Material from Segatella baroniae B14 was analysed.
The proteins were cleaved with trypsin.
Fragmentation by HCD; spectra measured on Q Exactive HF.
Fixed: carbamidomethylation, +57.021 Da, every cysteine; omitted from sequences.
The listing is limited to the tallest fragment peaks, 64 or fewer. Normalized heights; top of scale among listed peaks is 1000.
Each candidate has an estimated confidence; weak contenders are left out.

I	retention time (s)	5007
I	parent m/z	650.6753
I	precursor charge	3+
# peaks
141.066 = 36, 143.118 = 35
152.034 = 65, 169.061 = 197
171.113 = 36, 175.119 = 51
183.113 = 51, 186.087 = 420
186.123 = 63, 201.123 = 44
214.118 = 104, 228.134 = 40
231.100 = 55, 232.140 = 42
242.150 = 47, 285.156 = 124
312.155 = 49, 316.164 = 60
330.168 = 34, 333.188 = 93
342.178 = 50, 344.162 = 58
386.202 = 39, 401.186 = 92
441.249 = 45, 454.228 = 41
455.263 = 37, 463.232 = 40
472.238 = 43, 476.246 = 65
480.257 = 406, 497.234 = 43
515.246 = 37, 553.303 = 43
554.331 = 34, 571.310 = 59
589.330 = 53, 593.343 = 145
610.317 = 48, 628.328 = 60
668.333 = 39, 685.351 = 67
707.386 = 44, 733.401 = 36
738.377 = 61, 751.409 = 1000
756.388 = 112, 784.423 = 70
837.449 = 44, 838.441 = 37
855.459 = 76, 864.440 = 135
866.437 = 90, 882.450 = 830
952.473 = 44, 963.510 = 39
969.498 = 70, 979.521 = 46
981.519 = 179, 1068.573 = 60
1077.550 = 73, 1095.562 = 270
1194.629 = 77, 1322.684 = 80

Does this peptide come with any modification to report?
Nope.

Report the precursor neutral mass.
A neutral mass of 1949.004 Da follows from (m/z − 1.00728) × 3.

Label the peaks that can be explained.
175.119 -> y1 | 232.140 -> y2 | 333.188 -> y3 | 480.257 -> y4 | 593.343 -> y5 | 751.409 -> y7 | 882.450 -> y8 | 981.519 -> y9 | 1095.562 -> y10 | 1194.629 -> y11 | 1322.684 -> y13 | 186.087 -> b2 | 285.156 -> b3 | 386.202 -> b4 | 515.246 -> b5 | 628.328 -> b6 | 685.351 -> b7 | 756.388 -> b8 | 855.459 -> b9 | 969.498 -> b10 | 1068.573 -> b11 | 316.164 -> y3-17 | 463.232 -> y4-17 | 733.401 -> y7-18 | 864.440 -> y8-18 | 963.510 -> y9-18 | 1077.550 -> y10-18 | 169.061 -> b2-17 | 497.234 -> b5-18 | 610.317 -> b6-18 | 738.377 -> b8-18 | 837.449 -> b9-18 | 952.473 -> b10-17 | 143.118 -> int(LG-28) | 171.113 -> int(LG) | 183.113 -> int(VT-18) | 186.123 -> int(VN-28) | 201.123 -> int(VT) | 214.118 -> int(VN) | 228.134 -> int(QV) | 242.150 -> int(LGA) | 312.155 -> int(VTE-18) | 330.168 -> int(VTE) | 342.178 -> int(GAVN)

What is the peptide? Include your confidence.
GQVTELGAVNVMTGIFTGR
Estimated confidence: secure, 99%

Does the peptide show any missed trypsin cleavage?
Count: 0.

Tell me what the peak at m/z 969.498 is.
The m/z 969.498 peak is b10, meaning the first 10 residues (GQVTELGAVN), charge 1+.

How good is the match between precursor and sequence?
Referenced to the computed m/z of 650.6753, the error is 0.0 ppm.